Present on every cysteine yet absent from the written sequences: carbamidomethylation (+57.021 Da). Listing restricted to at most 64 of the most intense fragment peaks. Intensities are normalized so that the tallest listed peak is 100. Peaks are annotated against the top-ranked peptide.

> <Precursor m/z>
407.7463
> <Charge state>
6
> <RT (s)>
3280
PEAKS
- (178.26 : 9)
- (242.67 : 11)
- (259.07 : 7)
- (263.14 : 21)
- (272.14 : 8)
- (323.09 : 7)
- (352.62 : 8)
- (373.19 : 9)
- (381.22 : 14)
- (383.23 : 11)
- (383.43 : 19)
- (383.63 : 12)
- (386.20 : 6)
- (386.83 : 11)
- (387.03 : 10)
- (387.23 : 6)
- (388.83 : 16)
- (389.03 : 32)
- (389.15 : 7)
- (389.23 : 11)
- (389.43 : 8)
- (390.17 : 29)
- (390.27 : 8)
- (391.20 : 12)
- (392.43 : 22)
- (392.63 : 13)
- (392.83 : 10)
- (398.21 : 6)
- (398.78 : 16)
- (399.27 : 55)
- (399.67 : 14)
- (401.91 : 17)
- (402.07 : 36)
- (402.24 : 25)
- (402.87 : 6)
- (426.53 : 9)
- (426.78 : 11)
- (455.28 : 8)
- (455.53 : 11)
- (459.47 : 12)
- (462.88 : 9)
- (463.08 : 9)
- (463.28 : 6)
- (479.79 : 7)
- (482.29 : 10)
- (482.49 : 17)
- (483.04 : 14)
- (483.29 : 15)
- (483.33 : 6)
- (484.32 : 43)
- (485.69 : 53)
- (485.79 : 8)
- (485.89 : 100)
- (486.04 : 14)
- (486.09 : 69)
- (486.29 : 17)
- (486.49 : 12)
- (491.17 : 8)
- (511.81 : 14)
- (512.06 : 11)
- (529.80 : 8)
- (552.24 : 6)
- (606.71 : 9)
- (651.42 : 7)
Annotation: 484.32 [y4], 242.67 [y4^2], 606.71 [y15^3], 381.22 [b3-17]
Possible identities:
  QRLPEDLQPRLRDKLVPRVL	0.60

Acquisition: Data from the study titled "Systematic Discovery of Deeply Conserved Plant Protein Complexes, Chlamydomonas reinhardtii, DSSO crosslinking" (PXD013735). Species sampled: Chlamydomonas reinhardtii. The sample: run type: fraction series; strain: UTEX 90; material: whole-cell native extract; treatment: DSSO crosslinking (0.5 mM, 1 hour); extract: size exclusion chromatography fraction of native extract; fraction: SEC fraction 15. The protein sample was treated with chymotrypsin for digestion. Precursors were fragmented using CID; instrument: Orbitrap Fusion Lumos.